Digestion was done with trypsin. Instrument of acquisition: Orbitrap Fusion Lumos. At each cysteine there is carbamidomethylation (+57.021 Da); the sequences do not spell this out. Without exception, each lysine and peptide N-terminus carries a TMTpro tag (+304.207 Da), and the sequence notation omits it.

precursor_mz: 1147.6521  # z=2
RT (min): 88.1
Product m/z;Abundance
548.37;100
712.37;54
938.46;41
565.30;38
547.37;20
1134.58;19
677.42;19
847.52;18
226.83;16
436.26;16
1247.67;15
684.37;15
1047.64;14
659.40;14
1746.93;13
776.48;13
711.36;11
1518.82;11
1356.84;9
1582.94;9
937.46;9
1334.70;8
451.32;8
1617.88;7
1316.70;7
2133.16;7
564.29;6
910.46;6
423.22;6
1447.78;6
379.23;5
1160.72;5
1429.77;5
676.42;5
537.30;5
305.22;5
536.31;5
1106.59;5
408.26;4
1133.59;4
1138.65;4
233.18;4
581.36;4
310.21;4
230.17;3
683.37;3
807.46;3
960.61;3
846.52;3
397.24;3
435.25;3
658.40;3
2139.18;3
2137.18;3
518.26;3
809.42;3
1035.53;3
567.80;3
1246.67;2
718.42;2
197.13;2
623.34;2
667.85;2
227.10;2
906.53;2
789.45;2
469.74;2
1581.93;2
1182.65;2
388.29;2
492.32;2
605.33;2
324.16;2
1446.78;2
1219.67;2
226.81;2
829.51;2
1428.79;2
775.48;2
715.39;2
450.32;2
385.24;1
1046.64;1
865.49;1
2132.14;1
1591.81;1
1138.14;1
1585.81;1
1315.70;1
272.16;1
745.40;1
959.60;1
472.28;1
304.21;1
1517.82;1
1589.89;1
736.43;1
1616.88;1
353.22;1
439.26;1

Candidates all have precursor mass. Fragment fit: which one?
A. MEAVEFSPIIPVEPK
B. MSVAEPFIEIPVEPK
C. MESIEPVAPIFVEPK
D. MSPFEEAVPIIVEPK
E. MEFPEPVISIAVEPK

Choose E, MEFPEPVISIAVEPK. b and y ions that find a matching peak: 10 for A, 8 for B, 10 for C, 8 for D and 22 for E.

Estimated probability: 0.99
Ions assigned:
| m/z | ion |
|---|---|
| 451.32 | y1 |
| 548.37 | y2 |
| 677.42 | y3 |
| 776.48 | y4 |
| 847.52 | y5 |
| 960.61 | y6 |
| 1047.64 | y7 |
| 1160.72 | y8 |
| 1356.84 | y10 |
| 1582.94 | y12 |
| 436.26 | b1 |
| 565.30 | b2 |
| 712.37 | b3 |
| 809.42 | b4 |
| 938.46 | b5 |
| 1134.58 | b7 |
| 1247.67 | b8 |
| 1334.70 | b9 |
| 1447.78 | b10 |
| 1518.82 | b11 |
| 1617.88 | b12 |
| 1746.93 | b13 |
| 659.40 | y3-18 |
| 829.51 | y5-18 |
| 1316.70 | b9-18 |
| 1429.77 | b10-18 |
| 408.26 | a1 |
| 537.30 | a2 |
| 684.37 | a3 |
| 910.46 | a5 |
| 1106.59 | a7 |
| 1219.67 | a8 |
| 1589.89 | a12 |
| 1138.65 | precursor-18^2+ |
| 197.13 | int PV |
| 227.10 | int PE |
| 272.16 | int SIA |
| 310.21 | int PVI |
| 324.16 | int PEP |
| 385.24 | int ISIA |
| 397.24 | int PVIS |
| 423.22 | int PEPV |
| 439.26 | int EPVI |
| 536.31 | int PEPVI |
| 581.36 | int PVISIA |
| 623.34 | int PEPVIS |
| 305.22 | whole tag |